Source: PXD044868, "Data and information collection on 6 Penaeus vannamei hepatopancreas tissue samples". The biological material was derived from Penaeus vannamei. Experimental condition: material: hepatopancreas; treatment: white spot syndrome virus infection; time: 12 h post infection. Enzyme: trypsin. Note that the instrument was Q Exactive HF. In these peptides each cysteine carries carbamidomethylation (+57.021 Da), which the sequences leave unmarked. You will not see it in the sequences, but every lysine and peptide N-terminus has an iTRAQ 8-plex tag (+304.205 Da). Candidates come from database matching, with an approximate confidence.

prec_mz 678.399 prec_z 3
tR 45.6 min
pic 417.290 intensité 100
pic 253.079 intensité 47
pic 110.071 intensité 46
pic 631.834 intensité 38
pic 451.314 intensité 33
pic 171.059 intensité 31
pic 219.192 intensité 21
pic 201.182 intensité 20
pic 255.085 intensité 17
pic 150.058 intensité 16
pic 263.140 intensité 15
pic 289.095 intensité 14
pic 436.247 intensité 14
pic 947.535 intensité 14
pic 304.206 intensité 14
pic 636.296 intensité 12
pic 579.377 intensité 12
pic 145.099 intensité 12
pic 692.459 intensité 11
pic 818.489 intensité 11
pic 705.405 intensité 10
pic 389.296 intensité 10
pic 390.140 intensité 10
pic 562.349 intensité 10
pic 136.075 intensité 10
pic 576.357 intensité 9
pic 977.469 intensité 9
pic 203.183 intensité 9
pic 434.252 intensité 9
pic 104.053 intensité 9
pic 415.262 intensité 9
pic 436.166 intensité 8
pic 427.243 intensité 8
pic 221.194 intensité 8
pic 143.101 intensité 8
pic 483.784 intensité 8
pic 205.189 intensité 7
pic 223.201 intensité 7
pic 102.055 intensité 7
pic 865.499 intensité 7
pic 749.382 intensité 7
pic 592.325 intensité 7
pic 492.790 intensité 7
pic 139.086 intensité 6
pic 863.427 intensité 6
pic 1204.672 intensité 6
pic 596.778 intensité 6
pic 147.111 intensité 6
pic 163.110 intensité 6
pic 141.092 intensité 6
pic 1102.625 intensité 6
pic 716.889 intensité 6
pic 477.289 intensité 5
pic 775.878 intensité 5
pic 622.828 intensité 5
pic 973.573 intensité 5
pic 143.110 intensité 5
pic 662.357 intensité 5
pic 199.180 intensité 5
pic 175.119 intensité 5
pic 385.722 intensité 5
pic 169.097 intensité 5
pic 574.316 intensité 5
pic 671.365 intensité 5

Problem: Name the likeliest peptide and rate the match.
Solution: EASLLELGSHLQK
Assignment confidence: 0.99

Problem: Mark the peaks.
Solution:
mz,ion
102.055,immonium E
110.071,immonium H
415.262,y4^2
434.252,b1
451.314,y1
477.289,a2
562.349,y2-NH3
574.316,b3-H2O
579.377,y2
592.325,b3
662.357,b10-H2O^2
671.365,b10^2
692.459,y3
705.405,b4
818.489,b5
947.535,b6
973.573,y6
1204.672,b9

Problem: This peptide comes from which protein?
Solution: Putative acyl-CoA:lysophosphatidylglycerol acyltransferase 1-like (C7M84_016991, A0A423SLK7), residues 90 to 102.